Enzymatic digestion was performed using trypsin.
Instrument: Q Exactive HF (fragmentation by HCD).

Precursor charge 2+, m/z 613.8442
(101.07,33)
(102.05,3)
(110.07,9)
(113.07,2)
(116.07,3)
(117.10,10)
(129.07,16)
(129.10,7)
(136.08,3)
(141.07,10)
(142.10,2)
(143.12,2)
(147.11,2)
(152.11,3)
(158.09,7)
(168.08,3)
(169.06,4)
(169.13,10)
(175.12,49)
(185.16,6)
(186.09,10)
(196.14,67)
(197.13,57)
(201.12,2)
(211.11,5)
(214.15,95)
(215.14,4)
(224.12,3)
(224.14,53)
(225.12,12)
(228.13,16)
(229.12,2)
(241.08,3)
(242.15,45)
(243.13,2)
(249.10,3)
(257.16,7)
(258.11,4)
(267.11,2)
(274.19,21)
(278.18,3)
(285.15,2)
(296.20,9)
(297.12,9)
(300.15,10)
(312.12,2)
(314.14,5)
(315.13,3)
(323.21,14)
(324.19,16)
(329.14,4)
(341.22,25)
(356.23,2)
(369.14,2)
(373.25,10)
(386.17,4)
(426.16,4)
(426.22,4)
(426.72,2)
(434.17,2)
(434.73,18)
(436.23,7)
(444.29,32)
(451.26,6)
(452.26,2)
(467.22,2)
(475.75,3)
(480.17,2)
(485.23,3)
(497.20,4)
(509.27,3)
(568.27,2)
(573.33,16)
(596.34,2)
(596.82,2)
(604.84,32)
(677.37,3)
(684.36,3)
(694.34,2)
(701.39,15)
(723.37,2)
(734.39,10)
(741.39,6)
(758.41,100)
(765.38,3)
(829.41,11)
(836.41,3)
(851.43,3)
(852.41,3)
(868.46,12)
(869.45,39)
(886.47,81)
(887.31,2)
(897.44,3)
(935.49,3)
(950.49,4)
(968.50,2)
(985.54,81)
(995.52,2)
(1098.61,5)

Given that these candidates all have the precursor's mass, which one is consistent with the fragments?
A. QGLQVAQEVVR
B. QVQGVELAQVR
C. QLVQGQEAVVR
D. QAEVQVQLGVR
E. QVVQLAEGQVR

C

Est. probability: 0.99
Fragment matches:
175.12: y1+
274.19: y2+
373.25: y3+
444.29: y4+
573.33: y5+
701.39: y6+
758.41: y7+
886.47: y8+
985.54: y9+
1098.61: y10+
242.15: b2+
341.22: b3+
158.09: y1-NH3+
257.16: y2-NH3+
356.23: y3-NH3+
684.36: y6-NH3+
741.39: y7-NH3+
868.46: y8-H2O+
869.45: y8-NH3+
434.73: y8-H2O++
224.14: b2-H2O+
225.12: b2-NH3+
323.21: b3-H2O+
324.19: b3-NH3+
451.26: b4-H2O+
509.27: b5-NH3+
765.38: b7-H2O+
935.49: b9-H2O+
101.07: a1+
214.15: a2+
604.84: prec-H2O++
186.09: QG internal
228.13: VQ internal
258.11: QE internal
285.15: VQG internal
297.12: GQE-H2O internal
300.15: EAV internal
314.14: QGQ internal
315.13: GQE internal
329.14: QEA internal
386.17: GQEA internal
102.05: imm(E)